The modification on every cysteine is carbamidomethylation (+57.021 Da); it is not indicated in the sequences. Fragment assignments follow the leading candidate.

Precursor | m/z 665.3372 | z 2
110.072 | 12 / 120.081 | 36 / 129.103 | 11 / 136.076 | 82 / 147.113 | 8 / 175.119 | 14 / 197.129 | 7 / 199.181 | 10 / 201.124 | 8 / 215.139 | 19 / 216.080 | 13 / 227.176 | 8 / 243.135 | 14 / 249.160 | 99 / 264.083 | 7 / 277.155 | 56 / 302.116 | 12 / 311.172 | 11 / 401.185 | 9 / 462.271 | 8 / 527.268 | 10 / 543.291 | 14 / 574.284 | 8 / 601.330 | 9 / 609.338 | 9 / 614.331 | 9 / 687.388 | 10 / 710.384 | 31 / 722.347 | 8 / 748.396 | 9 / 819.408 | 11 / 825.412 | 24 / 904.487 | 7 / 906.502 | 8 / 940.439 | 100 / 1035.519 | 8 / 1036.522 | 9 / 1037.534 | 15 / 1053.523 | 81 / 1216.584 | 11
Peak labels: 940.44 y8; 249.16 a2; 136.08 Imm-Y; 1053.52 y9; 277.16 b2; 120.08 Imm-F; 710.38 y6; 825.41 y7; 175.12 y1; 1216.58 y10; 527.27 y9++; 1036.52 y9-H2O M+1; 609.34 y5; 462.27 y4; 1035.52 y9-H2O; 201.12 internal SL
Suggested sequence: LYLN[+0.9840]DTFSSLR
Estimated confidence: high
Chemical formula: C60H92N14O20
Mass error: -1.0 ppm
Intensity explained: 70%
Cleavages seen: 8 of 10
Protein match: Multifunctional protein CAD (CAD, A0A8V0Y085)
Protein positions: 1657-1667
Organism: Gallus gallus
Order taken from the database: S8-L10

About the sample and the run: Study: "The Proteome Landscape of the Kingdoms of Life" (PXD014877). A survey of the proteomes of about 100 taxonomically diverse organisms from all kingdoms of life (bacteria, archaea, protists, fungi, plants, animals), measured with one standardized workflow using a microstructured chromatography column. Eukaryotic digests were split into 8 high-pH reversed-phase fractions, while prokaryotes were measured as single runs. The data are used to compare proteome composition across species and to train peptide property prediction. Sample conditions: organism: Gallus gallus; fraction: high-pH fraction 7. Digestion protease: trypsin. Measured on Q Exactive (HCD).